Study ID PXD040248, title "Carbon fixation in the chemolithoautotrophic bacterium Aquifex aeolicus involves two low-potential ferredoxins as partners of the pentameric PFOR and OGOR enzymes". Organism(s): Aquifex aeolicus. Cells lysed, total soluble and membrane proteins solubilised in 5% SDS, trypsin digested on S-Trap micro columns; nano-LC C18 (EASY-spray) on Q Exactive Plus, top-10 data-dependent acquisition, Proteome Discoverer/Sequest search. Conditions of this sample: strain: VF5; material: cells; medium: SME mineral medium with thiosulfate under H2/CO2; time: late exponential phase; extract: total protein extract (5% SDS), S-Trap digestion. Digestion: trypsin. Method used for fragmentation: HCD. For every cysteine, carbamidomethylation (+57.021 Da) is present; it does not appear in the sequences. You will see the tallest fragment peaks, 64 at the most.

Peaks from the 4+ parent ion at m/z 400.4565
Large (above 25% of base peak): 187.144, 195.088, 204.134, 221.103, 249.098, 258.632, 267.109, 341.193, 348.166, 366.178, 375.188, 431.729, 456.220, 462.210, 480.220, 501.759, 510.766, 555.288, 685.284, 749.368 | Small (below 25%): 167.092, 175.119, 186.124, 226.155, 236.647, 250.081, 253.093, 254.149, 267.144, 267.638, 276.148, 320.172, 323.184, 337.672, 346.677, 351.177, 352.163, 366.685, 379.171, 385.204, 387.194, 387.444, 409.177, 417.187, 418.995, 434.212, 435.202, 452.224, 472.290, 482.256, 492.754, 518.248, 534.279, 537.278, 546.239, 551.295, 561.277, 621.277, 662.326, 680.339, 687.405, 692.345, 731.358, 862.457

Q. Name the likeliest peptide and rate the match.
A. EHVNVGTIGHVDHGK
Estimated confidence: confident, 99%
Next best: none in contention

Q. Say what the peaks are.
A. 167.092 = GH-28 internal | 186.124 = y2-18 | 195.088 = GH internal | 204.134 = y2 | 249.098 = b2-18 | 253.093 = DH internal | 267.109 = b2 | 323.184 = y3-18 | 337.672 = y6-18^2+ | 341.193 = y3 | 346.677 = y6^2+ | 348.166 = b3-18 | 351.177 = HVN internal | 352.163 = HVD internal | 366.178 = b3 | 375.188 = y7^2+ | 431.729 = y8^2+ | 452.224 = a4 | 456.220 = y4 | 462.210 = b4-18 | 480.220 = b4 | 482.256 = y9^2+ | 501.759 = y10-18^2+ | 510.766 = y10^2+ | 537.278 = y5-18 | 551.295 = y11-18^2+ | 555.288 = y5 | 561.277 = b5-18 | 692.345 = y6 | 731.358 = y7-18 | 749.368 = y7 | 862.457 = y8

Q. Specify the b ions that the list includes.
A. b2, b3 and b4.